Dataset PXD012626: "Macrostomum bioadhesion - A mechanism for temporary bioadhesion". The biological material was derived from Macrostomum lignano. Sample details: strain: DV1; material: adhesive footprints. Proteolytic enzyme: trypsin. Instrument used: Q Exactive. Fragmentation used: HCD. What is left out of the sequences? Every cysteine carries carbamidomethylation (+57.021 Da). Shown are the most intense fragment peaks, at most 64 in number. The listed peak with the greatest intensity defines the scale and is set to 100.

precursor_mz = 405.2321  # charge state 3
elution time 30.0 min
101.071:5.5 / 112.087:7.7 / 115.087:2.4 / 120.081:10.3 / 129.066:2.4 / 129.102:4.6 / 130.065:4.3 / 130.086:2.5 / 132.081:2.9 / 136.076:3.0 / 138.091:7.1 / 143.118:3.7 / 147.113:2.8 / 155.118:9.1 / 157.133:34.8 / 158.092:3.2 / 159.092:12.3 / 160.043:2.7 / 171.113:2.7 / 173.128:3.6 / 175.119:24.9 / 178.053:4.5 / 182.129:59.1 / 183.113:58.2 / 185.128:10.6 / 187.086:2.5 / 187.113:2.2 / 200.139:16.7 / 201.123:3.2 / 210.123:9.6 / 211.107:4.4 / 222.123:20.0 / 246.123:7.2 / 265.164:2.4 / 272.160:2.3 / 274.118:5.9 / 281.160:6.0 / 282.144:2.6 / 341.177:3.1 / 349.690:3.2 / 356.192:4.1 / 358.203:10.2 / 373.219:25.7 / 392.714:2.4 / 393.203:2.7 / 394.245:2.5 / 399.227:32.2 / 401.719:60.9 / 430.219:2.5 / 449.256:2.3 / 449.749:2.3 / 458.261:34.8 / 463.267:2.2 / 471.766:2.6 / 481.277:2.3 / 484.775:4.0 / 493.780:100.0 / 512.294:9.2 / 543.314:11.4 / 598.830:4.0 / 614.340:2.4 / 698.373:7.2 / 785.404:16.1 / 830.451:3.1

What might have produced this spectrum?
1) QVALSWRPTR	99%

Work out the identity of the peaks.
101.071 (a1), 112.087 (imm. R-NH3), 143.118 (VA-CO internal), 157.133 (AL-CO internal), 158.092 (y1-NH3), 159.092 (imm. W), 171.113 (VA internal), 173.128 (LS-CO internal), 175.119 (y1), 183.113 (LS-H2O internal), 185.128 (AL internal), 187.113 (y3²⁺), 200.139 (a2), 201.123 (LS internal), 210.123 (b2-H2O), 211.107 (b2-NH3), 246.123 (SW-CO internal), 265.164 (y4²⁺), 272.160 (ALS internal), 274.118 (SW internal), 281.160 (b3-H2O), 282.144 (b3-NH3), 349.690 (y5-NH3²⁺), 356.192 (y3-NH3), 358.203 (y5²⁺), 373.219 (y3), 392.714 (y6-H2O²⁺), 393.203 (y6-NH3²⁺), 394.245 (b4-H2O), 399.227 (precursor-H2O³⁺), 401.719 (y6²⁺), 430.219 (SWR internal), 449.256 (y7-H2O²⁺), 449.749 (y7-NH3²⁺), 458.261 (y7²⁺), 481.277 (b5-H2O), 484.775 (y8-H2O²⁺), 493.780 (y8²⁺), 512.294 (y4-NH3), 543.314 (y9²⁺), 698.373 (y5-NH3), 785.404 (y6-NH3)

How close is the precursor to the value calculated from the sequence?
Against the calculated m/z of 405.2315, the error is +1.4 ppm.

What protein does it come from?
PLAT domain-containing protein (A0A1I8HLB4), residues 1824 to 1833 (shared; other genes: 1).